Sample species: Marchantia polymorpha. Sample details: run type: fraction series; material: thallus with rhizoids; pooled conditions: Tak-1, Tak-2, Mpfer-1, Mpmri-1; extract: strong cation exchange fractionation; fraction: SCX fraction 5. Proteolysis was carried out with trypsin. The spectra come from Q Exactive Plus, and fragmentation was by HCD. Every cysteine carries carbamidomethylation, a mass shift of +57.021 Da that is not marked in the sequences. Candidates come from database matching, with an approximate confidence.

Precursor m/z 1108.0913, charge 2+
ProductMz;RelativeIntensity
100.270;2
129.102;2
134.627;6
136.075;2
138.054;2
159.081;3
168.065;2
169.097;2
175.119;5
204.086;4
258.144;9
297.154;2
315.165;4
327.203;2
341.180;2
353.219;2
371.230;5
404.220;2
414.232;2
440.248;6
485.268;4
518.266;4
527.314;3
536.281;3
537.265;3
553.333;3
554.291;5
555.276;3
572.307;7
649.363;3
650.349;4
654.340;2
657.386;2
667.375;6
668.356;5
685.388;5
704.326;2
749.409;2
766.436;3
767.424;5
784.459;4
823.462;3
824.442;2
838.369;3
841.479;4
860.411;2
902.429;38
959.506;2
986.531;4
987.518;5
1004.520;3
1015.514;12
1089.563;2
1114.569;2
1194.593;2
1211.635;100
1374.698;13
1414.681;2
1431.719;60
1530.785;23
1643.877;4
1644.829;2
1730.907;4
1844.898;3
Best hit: SAVLNSLVGYPVLPTGENGATR (very strong, 99%)
Elemental formula: C97H159N27O32; Calculated mass: 2214.1644 Da; Matched intensity: 84%; Bond coverage: 15 of 21; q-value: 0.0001; Protein: dynamin GTPase (AXG93_1838s1110, A0A176WGT2); Protein positions: 49-70; Taxon: Marchantia polymorpha
Fragment ions: {"Y immonium": 136.075, "y1": 175.119, "b3": 258.144, "int(LNS-H2O)": 297.154, "int(LNS)": 315.165, "int(VLN)": 327.203, "b4-H2O": 353.219, "b4": 371.230, "y4": 404.220, "int(VLNS)": 414.232, "b5": 485.268, "y5": 518.266, "b6-H2O": 554.291, "b6-NH3": 555.276, "b6": 572.307, "b7-H2O": 667.375, "b7-NH3": 668.356, "b7": 685.388, "y7": 704.326, "b8-H2O": 766.436, "b8-NH3": 767.424, "b8": 784.459, "b9-H2O": 823.462, "b9-NH3": 824.442, "b9": 841.479, "y9": 902.429, "b10-H2O": 986.531, "b10-NH3": 987.518, "y10": 1015.514, "y11": 1114.569, "y12-NH3": 1194.593, "y12": 1211.635, "y13": 1374.698, "y14-NH3": 1414.681, "y14": 1431.719, "y15": 1530.785, "y16": 1643.877, "y17": 1730.907}